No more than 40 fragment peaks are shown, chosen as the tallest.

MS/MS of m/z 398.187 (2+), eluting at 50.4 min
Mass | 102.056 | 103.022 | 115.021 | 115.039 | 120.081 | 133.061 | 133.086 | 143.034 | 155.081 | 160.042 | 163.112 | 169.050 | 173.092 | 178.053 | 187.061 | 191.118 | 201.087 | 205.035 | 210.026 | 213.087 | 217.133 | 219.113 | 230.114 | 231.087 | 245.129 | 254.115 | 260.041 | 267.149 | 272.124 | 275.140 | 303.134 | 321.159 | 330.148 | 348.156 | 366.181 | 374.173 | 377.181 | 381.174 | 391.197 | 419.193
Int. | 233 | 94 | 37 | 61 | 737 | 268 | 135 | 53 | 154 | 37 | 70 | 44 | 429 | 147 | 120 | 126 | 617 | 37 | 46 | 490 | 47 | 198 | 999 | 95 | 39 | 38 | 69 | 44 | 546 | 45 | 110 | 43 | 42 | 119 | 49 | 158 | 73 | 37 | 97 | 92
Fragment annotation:
ion	m/z
y1 +N	133.061
y2 +P	230.114
y3 +F	377.181
b2 +AE	201.087
b3 +A	272.124
b4 +F	419.193
y2-17	213.087
b3-18	254.115
a2	173.092
a4	391.197
internal AF-28	191.118
internal FP-28	217.133
internal AF	219.113
internal FP	245.129
internal EAF-18	330.148
internal EAF	348.156
internal AFF	366.181
E immonium	102.056
F immonium	120.081
Top hit: AEAFFPN, 95%
Formula: C38H50N8O11 | Calculated mass: 794.3599 Da | Explained intensity: 76% | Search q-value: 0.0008 | Protein: Protein-arginine deiminase type-4 (PADI4, Q9UM07) | Cleavage: one end was not made by the enzyme | Residues whose order the peaks leave open: A1-E2

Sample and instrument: The enzyme used for digestion was trypsin. Fragmentation was carried out by HCD, with Q Exactive as the instrument.